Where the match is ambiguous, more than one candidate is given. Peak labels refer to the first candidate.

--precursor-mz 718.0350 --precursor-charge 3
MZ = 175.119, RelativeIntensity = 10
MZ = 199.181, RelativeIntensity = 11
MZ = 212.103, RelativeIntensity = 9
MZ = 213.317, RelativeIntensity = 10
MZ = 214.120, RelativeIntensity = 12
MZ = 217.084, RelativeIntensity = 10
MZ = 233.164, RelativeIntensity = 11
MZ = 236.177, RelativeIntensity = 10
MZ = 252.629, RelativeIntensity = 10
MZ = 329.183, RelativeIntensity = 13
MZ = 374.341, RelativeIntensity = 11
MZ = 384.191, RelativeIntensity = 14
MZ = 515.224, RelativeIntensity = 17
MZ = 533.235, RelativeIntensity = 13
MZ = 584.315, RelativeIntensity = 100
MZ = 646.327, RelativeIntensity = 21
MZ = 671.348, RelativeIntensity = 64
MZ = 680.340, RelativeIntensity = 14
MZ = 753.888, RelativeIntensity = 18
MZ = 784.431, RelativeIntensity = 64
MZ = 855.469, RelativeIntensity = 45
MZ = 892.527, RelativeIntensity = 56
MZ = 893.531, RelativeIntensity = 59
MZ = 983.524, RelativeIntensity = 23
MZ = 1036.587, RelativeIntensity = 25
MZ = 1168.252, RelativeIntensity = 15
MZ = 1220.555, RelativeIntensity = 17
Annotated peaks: y1+ +R at 175.119, y5+ at 584.315, y6+ +S at 671.348, y7+ +L at 784.431, y8+ +A at 855.469, y9+ +Q at 983.524, y14++ at 753.888, b6+ at 533.235, b7+ +I at 646.327, b6-H2O+ at 515.224, internal PN at 212.103
Interpretation: MSGGSLIPSPNQQALSPQPSR
Probability correct: 90%
Modified residues: none
Chemical formula: C90H150N28O31S
Calculated monoisotopic mass: 2151.0743 Da
Mass error: +4.1 ppm
Protein's organism: Mus musculus
Residues the ladder does not order: M1-L6, P8-Q12, P17-S20

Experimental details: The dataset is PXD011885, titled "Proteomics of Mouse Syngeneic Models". The sample under study is from Mus musculus. Sample conditions: strain: RENCA; tumor type: renal cancer; extract: membrane-enriched fraction. Proteolysis was carried out with trypsin. The instrument in this experiment was Q Exactive; ions were fragmented by HCD.